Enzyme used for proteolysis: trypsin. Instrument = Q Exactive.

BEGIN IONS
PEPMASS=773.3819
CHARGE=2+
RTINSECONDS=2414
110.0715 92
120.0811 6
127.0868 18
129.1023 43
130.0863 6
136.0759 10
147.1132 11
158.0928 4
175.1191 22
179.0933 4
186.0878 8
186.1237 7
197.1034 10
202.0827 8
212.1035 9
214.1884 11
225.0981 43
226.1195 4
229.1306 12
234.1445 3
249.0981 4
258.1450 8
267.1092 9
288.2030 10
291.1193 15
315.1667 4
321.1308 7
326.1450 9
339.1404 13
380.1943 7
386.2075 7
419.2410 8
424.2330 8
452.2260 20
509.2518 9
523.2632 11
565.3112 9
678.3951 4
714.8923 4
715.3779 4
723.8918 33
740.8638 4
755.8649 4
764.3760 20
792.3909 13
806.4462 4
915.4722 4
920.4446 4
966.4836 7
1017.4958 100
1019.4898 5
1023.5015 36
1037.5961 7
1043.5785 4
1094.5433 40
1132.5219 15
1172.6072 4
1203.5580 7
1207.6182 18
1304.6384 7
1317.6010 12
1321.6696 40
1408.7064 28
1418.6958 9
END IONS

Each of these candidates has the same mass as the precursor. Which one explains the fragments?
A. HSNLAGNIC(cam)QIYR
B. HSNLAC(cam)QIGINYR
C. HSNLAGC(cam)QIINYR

HSNLAGC(cam)QIINYR, candidate C.

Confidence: near certain
Explained peaks:
y1: 175.1191
y4: 565.3112
y5: 678.3951
y6: 806.4462
y7: 966.4836
y8: 1023.5015
y10: 1207.6182
y11: 1321.6696
y12: 1408.7064
b2: 225.0981
b3: 339.1404
b4: 452.2260
b5: 523.2632
b10: 1094.5433
y1-NH3: 158.0928
y11-NH3: 1304.6384
b3-H2O: 321.1308
a2: 197.1034
a4: 424.2330
precursor-H2O 2+: 764.3760
internal-SN: 202.0827
internal-SNL: 315.1667
Imm-H: 110.0715
Imm-Y: 136.0759